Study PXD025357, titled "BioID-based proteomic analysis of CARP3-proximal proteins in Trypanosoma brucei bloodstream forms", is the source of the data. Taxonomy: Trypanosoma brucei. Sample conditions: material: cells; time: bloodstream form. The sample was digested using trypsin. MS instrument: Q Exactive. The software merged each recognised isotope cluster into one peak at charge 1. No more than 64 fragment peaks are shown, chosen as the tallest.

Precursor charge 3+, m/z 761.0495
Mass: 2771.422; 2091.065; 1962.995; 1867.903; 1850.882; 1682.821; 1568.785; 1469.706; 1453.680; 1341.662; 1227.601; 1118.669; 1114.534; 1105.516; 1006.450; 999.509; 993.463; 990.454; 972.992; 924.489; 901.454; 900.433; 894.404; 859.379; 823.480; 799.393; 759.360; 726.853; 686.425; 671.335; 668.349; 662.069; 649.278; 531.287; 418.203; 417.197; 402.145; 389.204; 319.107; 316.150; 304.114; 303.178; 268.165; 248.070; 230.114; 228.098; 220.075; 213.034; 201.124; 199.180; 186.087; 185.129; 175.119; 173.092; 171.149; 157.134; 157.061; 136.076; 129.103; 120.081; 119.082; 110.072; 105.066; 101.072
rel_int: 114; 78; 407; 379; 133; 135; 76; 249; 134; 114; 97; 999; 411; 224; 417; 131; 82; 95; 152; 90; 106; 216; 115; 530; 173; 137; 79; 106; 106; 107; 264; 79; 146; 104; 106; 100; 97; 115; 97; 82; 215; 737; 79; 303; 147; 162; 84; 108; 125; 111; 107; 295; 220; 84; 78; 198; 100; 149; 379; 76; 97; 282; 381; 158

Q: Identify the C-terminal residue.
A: R (arginine).

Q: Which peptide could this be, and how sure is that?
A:
1. IATQGQNVQNIDVTMHIDQR [confident, 99%]

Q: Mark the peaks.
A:
175.119 y1
303.178 y2
418.203 y3
531.287 y4
668.349 y5
799.393 y6
900.433 y7
999.509 y8
1114.534 y9
1227.601 y10
1341.662 y11
671.335 y11 2+
1469.706 y12
1568.785 y13
1682.821 y14
1867.903 y16
185.129 b2
726.853 y12-NH3 2+
1850.882 y16-NH3
268.165 b3-H2O
157.134 a2
316.150 int DVT
101.072 imm Q
110.072 imm H

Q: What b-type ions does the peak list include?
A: b2.

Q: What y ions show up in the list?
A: y1, y2, y3, y4, y5, y6, y7, y8, y9, y10, y11, y12, y13, y14 and y16.